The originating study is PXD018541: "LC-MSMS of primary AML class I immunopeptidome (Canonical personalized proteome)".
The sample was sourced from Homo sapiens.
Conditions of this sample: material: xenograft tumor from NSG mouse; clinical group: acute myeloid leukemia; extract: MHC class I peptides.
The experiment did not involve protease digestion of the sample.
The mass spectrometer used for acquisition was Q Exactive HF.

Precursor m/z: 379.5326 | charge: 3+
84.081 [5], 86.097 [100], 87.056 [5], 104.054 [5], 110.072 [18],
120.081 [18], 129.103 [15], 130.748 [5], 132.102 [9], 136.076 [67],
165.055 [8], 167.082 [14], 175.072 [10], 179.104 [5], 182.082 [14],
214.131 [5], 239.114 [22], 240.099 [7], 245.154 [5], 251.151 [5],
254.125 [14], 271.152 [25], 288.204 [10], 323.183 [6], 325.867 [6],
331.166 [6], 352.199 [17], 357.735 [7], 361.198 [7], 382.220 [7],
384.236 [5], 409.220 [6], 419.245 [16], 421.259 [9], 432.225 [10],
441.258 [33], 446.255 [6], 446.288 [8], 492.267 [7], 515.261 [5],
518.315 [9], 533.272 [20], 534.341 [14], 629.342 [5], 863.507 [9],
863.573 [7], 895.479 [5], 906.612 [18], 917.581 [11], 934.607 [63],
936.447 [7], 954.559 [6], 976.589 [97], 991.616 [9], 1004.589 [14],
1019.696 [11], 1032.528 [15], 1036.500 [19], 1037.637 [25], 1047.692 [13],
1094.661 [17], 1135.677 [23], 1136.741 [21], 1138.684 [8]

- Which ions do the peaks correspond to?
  {"y1": 182.08, "y3": 432.23, "y4": 533.27, "b2": 271.15, "b3": 384.24, "b4": 441.26, "y4-H2O": 515.26, "b2-NH3": 254.13, "a1": 87.06, "THL internal": 352.20, "imm L/I": 86.10, "imm H": 110.07, "imm Y": 136.08}

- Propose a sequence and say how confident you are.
  * NRLGYTHLY - 99%

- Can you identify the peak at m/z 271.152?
  The ion b2 gives the peak at m/z 271.152; it corresponds to the first 2 residues (NR), charge 1+.

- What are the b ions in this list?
  b2, b3 and b4.